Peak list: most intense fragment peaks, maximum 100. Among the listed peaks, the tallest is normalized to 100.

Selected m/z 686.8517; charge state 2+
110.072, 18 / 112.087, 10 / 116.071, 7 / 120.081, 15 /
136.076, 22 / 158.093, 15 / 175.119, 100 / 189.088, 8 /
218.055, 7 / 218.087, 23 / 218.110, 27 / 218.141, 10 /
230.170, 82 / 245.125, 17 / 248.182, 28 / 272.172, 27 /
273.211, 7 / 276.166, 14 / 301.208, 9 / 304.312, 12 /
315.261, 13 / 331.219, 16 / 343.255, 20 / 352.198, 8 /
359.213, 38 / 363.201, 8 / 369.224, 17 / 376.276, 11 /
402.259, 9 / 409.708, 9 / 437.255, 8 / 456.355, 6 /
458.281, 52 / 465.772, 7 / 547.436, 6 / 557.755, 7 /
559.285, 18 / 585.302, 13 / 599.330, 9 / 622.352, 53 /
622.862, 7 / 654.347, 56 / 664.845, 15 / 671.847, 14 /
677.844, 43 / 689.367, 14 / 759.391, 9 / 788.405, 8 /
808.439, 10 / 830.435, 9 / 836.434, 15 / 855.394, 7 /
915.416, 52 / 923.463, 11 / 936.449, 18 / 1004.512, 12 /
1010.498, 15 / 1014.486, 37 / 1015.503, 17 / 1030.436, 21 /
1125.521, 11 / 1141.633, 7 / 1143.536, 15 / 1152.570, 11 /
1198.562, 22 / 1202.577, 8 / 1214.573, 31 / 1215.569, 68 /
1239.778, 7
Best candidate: [TMT6plex]-LDSGSFSSTSR
Assignment confidence: very strong, 99%
Matched intensity: 40%; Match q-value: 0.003; From protein: Protein transport protein sec16 (Sec16a, A0A8I5ZTA3); Protein positions: 391-401; Taxon: Rattus norvegicus; Neutral mass: 1371.689 Da
Annotation: {"y1 +R": 175.119, "y3 +TS": 363.201, "y9": 915.416, "y10 +D": 1030.436, "b1 +[TMT6plex]-L": 343.255, "b2 +D": 458.281, "b5 +SGS": 689.367, "b6 +F": 836.434, "b7 +S": 923.463, "b8 +S": 1010.498, "b10 +TS": 1198.562, "y1-NH3": 158.093, "y2-NH3": 245.125, "a1": 315.261, "a6": 808.439, "prec-H2O++": 677.844, "immonium R-NH3": 112.087, "immonium F": 120.081, "intact tag": 230.170}

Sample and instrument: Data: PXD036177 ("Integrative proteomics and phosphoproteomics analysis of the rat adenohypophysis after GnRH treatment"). The origin of the sample is Rattus norvegicus. Recorded for this sample: material: adenohypophysis; multiplexed conditions: negative control and GnRH (gonadorelin) treated. Proteins were digested with trypsin. Measured on Q Exactive HF (HCD).